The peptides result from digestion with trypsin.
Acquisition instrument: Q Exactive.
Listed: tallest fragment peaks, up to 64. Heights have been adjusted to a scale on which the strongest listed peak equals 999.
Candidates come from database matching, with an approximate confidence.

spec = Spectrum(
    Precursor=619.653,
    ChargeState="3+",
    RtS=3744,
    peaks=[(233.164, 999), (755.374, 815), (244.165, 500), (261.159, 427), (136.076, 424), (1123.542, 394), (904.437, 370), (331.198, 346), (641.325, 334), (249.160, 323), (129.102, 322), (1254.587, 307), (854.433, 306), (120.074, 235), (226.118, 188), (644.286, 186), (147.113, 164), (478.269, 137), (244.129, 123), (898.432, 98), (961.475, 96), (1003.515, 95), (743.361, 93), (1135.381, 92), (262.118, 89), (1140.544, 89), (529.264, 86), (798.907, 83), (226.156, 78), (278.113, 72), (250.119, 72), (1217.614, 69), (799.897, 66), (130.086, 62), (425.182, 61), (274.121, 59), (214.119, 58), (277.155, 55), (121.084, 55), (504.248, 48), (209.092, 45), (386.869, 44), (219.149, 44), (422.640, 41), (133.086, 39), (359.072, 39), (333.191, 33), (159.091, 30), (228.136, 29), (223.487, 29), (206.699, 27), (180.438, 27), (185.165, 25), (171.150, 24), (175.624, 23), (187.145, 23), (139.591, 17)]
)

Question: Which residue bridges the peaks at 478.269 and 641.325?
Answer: The two peaks differ by 163.056; this matches tyrosine (Y), residue mass 163.063.

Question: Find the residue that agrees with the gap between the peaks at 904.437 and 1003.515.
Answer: The distance between the peaks is 99.078, which fits the residue mass of valine (V), 99.068.

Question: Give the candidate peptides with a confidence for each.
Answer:
1. FLVDKN(+0.98)GEVVNYFSPK | 0.85

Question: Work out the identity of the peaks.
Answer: {"a2": 233.164, "y6": 755.374, "y2": 244.165, "b2": 261.159, "Imm-Y": 136.076, "b8": 904.437, "y3": 331.198, "y5": 641.325, "y1-H2O": 129.102, "y11": 1254.587, "y7": 854.433, "y1": 147.113, "y4": 478.269, "int(DK)": 244.129, "b9": 1003.515, "y14^2": 798.907, "y2-H2O": 226.156, "int(NY)": 278.113, "int(NY-CO)": 250.119, "y1-NH3": 130.086, "int(NYF)": 425.182, "int(VN)": 214.119}

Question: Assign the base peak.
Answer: The signal at m/z 233.164 corresponds to a2, namely the first 2 residues (FL), charge 1+, minus CO.